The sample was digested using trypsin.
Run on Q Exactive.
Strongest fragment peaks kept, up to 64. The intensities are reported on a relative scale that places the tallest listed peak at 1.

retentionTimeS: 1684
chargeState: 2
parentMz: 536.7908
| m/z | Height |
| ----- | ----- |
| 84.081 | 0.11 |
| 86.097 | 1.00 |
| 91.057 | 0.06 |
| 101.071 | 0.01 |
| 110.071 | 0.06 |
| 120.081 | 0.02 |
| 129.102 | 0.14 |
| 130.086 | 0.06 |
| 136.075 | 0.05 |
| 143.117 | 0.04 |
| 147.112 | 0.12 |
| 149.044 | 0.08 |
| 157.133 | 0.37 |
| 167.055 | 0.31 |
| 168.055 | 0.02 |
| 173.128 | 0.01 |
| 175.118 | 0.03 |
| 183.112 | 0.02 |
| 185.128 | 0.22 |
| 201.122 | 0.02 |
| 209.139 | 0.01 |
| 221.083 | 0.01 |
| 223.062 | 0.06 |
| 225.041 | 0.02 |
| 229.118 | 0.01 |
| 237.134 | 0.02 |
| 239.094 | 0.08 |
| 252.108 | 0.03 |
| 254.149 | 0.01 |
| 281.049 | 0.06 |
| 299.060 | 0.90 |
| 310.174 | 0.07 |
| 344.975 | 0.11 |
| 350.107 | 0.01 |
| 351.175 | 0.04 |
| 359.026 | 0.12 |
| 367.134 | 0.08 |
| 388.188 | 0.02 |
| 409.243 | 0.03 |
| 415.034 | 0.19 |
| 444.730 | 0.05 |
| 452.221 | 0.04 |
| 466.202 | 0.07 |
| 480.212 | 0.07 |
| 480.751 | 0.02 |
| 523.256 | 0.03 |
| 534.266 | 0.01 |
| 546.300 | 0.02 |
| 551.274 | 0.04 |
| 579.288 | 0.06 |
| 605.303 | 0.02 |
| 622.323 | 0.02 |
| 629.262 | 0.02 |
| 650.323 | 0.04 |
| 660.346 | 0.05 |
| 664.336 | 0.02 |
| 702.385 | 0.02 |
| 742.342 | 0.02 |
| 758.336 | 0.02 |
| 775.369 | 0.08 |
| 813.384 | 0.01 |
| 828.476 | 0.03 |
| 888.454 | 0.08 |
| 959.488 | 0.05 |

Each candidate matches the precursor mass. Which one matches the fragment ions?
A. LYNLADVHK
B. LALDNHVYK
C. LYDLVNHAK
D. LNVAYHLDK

Choice B (LALDNHVYK).

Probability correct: 99%
Ion assignments: 147.112: y1, 310.174: y2, 409.243: y3, 546.300: y4, 660.346: y5, 775.369: y6, 388.188: y6++, 888.454: y7, 444.730: y7++, 959.488: y8, 185.128: b2, 664.336: b6, 129.102: y1-H2O, 130.086: y1-NH3, 758.336: y6-NH3, 157.133: a2, 201.122: internal LD-CO, 209.139: internal HV-CO, 229.118: internal LD, 237.134: internal HV, 252.108: internal NH, 351.175: internal NHV, 367.134: internal DNH, 466.202: internal DNHV, 84.081: immonium K-NH3, 86.097: immonium L/I, 110.071: immonium H, 136.075: immonium Y